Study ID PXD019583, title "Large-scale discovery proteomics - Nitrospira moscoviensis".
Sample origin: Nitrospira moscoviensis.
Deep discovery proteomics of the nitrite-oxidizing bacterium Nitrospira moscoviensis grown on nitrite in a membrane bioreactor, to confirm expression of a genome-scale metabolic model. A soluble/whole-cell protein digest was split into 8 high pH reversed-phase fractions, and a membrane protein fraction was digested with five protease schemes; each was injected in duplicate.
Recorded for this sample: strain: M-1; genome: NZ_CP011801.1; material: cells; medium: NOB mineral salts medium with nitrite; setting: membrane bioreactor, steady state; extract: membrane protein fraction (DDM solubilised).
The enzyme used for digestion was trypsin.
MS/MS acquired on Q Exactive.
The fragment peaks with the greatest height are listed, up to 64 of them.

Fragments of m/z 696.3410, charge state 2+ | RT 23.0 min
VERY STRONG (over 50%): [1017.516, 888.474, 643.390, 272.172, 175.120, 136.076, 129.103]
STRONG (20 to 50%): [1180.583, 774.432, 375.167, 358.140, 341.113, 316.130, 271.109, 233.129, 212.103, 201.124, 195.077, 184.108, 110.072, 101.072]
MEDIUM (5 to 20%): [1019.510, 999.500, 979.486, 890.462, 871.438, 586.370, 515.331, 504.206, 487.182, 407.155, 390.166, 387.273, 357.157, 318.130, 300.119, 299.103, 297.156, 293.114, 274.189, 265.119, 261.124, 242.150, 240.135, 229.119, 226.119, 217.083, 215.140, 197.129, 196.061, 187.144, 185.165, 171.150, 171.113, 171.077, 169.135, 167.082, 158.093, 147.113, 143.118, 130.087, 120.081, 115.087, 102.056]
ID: NPYENMGAQLVR
Certainty: very high, 99%
Modified residues: none | Molecular formula: C59H94N18O19S | Error: +0.8 ppm | Intensity explained: 60% | From protein: Chaperonin GroEL (groEL, A0A0K2G9S5) | Residues: 63-74 | Protein's organism: Nitrospira moscoviensis | Precursor neutral mass: 1390.667 Da
Matched peaks: 101.072 Imm-Q | 102.056 Imm-E | 136.076 Imm-Y | 158.093 y1-NH3 | 175.120 y1 | 184.108 a2 | 195.077 b2-NH3 | 212.103 b2 | 233.129 internal PY-CO | 242.150 internal QL | 261.124 internal PY | 265.119 internal YE-CO | 274.189 y2 | 293.114 internal YE | 357.157 b3-H2O | 358.140 b3-NH3 | 375.167 b3 | 387.273 y3 | 390.166 internal PYE | 407.155 internal YEN | 487.182 b4-NH3 | 504.206 b4 | 515.331 y4 | 586.370 y5 | 643.390 y6 | 774.432 y7 | 888.474 y8 | 999.500 y9-H2O | 1017.516 y9 | 1180.583 y10